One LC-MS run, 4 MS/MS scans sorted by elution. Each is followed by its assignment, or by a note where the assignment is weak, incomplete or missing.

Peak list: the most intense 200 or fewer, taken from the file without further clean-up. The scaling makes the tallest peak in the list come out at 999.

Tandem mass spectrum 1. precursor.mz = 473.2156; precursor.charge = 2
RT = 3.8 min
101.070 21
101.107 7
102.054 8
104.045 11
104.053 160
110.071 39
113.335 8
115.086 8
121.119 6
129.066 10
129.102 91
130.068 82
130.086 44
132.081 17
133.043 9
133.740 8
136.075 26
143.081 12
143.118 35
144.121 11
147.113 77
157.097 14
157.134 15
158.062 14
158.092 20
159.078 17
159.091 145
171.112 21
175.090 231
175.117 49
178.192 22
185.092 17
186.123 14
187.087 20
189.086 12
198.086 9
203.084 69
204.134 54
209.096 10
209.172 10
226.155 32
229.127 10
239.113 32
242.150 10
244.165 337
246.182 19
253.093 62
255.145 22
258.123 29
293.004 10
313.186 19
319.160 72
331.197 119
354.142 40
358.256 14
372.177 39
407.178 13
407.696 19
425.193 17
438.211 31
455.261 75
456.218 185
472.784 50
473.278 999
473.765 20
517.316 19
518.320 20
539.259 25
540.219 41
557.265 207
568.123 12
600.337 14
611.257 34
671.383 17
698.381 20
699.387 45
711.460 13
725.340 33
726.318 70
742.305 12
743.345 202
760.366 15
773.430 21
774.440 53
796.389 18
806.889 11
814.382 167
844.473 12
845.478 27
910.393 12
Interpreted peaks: no ion series assigned
Best candidate: unassigned

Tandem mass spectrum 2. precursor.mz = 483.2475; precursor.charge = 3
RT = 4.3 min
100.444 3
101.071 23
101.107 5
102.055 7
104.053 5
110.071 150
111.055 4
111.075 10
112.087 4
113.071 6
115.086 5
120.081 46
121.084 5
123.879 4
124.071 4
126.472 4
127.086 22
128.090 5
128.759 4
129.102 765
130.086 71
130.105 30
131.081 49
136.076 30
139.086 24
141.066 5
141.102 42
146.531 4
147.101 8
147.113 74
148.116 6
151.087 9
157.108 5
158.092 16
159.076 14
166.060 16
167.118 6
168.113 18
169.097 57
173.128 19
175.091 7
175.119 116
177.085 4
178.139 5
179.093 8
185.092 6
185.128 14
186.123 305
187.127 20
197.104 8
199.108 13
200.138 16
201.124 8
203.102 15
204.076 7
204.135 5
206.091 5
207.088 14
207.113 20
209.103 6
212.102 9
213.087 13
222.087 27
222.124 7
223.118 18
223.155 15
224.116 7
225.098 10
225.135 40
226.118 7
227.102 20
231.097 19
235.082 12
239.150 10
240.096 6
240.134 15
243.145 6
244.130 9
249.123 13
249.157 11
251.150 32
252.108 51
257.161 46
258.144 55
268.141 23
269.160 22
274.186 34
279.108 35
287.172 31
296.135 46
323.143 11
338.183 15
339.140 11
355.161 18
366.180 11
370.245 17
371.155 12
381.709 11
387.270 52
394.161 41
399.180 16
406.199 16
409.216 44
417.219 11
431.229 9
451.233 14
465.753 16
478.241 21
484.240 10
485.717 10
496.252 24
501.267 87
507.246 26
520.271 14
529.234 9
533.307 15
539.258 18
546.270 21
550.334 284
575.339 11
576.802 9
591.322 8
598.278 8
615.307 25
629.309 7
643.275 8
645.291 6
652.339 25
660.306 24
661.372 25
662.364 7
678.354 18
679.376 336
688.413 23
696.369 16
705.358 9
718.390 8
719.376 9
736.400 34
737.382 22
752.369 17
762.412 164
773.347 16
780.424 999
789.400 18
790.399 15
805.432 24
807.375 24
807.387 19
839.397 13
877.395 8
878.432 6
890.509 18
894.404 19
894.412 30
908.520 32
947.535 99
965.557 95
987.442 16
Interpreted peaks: no ion series assigned
Best candidate: no peptide assigned

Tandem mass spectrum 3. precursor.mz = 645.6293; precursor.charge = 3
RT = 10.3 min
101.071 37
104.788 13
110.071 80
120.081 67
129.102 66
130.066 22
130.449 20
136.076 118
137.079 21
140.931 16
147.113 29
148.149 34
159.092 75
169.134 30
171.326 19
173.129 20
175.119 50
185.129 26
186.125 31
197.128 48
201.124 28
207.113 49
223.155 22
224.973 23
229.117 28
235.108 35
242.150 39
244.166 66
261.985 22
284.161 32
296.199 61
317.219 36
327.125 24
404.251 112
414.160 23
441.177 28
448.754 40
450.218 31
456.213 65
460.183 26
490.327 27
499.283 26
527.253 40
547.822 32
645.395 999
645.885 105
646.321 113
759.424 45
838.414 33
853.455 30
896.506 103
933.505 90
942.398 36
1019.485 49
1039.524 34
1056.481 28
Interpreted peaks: no ion series assigned
Best candidate: unknown

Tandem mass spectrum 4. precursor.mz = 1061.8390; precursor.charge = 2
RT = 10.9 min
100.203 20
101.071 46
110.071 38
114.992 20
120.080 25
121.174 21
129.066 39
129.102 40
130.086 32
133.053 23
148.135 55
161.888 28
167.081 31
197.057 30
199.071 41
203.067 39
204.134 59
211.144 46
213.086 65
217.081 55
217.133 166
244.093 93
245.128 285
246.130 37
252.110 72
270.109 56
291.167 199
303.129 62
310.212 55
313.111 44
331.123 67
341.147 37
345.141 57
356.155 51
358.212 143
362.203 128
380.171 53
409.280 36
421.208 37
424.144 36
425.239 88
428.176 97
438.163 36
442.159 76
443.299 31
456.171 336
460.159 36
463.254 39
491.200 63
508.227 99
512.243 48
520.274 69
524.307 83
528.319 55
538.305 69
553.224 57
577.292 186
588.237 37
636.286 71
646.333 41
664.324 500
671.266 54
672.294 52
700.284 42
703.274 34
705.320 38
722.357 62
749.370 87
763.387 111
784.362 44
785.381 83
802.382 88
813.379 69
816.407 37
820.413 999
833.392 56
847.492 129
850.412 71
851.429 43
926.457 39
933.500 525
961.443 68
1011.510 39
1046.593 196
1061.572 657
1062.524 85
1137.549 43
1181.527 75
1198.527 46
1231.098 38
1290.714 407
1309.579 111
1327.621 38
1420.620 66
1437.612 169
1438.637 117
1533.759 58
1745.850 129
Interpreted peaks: no ion series assigned
Best candidate: no reliable match

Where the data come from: Protein cleavage by trypsin. Mass spectrometer: Orbitrap Fusion Lumos.